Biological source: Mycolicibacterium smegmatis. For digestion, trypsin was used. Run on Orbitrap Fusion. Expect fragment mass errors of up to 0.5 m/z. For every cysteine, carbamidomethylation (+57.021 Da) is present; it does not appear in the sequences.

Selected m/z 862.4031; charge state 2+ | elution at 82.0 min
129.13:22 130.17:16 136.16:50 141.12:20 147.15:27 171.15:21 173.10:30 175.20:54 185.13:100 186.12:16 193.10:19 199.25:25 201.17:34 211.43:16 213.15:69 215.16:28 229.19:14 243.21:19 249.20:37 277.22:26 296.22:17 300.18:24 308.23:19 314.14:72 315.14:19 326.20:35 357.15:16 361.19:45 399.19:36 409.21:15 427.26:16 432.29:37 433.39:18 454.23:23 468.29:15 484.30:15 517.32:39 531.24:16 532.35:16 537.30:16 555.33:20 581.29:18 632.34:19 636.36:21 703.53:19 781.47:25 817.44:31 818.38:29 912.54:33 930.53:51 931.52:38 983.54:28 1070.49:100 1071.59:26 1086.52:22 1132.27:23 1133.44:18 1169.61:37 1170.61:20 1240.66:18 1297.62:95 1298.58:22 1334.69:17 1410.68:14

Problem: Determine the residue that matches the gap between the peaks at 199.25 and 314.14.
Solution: The residue matching the gap of 114.89 is aspartate (D), residue mass 115.03.

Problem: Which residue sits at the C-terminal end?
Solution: That is arginine (R).

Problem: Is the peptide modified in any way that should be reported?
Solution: No, none.

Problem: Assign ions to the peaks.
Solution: 175.20 is y1, 581.29 is y5, 781.47 is y7, 912.54 is y8, 983.54 is y9, 1070.49 is y10, 1169.61 is y11, 1240.66 is y12, 1297.62 is y13, 1410.68 is y14, 199.25 is b2, 314.14 is b3, 427.26 is b4, 484.30 is b5, 555.33 is b6, 296.22 is b3-H2O, 409.21 is b4-H2O, 537.30 is b6-H2O, 636.36 is b7-H2O, 171.15 is a2, 1071.59 is y10 isotope, 1170.61 is y11 isotope, 1298.58 is y13 isotope

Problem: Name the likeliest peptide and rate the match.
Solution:
1. TPDIGAVSAMAETMSSR (99%)

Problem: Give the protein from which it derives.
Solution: asparagine synthase (glutamine-hydrolyzing) (MSMEI_2532, I7FBU9), residues 14 to 30.